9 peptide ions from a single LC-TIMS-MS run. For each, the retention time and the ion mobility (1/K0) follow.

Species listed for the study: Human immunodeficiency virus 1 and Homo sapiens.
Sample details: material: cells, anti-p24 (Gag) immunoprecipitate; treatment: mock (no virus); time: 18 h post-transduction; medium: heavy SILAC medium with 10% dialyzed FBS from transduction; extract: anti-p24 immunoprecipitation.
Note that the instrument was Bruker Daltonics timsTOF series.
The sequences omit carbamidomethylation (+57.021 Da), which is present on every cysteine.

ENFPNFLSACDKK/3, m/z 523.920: 21.8 min, 1/K0 0.818
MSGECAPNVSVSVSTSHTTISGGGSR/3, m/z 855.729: 14.7 min, 1/K0 0.991
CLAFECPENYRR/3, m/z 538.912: 14.6 min, 1/K0 0.834
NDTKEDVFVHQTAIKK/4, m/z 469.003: 7.9 min, 1/K0 0.733
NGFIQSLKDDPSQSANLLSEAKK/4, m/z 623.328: 22.9 min, 1/K0 0.921
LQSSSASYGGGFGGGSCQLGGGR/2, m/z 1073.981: 15.2 min, 1/K0 1.172
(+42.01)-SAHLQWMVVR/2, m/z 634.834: 27.2 min, 1/K0 0.975
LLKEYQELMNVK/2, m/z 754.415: 22.0 min, 1/K0 1.076
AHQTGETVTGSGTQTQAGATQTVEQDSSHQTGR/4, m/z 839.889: 7.6 min, 1/K0 1.015